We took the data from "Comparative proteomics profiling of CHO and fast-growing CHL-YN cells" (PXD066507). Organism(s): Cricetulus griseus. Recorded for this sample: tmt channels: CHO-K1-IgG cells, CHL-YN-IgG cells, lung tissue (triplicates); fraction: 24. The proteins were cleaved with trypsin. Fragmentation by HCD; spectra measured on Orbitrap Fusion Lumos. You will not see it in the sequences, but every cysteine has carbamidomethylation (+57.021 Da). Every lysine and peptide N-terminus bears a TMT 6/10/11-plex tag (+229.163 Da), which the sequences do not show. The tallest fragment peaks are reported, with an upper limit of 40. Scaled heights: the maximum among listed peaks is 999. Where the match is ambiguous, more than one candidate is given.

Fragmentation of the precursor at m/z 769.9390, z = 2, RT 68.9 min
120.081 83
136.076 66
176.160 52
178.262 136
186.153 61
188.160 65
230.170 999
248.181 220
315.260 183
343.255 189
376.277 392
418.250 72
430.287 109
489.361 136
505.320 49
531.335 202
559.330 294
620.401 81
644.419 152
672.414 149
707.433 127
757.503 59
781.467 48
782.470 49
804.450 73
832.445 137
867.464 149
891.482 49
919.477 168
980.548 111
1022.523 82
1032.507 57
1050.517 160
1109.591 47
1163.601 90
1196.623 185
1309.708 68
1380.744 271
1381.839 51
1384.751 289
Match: LSELCSMLK
P(correct): 99%
Mass error: +1.4 ppm
Bond coverage: 8 of 8
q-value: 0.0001
Neutral mass: 1537.863 Da
Residues the ladder does not order: none
Marked peaks: 230.170: intact tag, 376.277: y1, 559.330: b3, 531.335: a3, 343.255: b1, 1196.623: y8, 315.260: a1, 919.477: b6, 1050.517: b7, 644.419: a4, 672.414: b4, 867.464: y5, 832.445: b5, 489.361: y2, 707.433: y4, 980.548: y6, 430.287: b2, 1163.601: b8, 1022.523: a7, 620.401: y3, 804.450: a5, 1032.507: b7-H2O, 891.482: a6, 1109.591: y7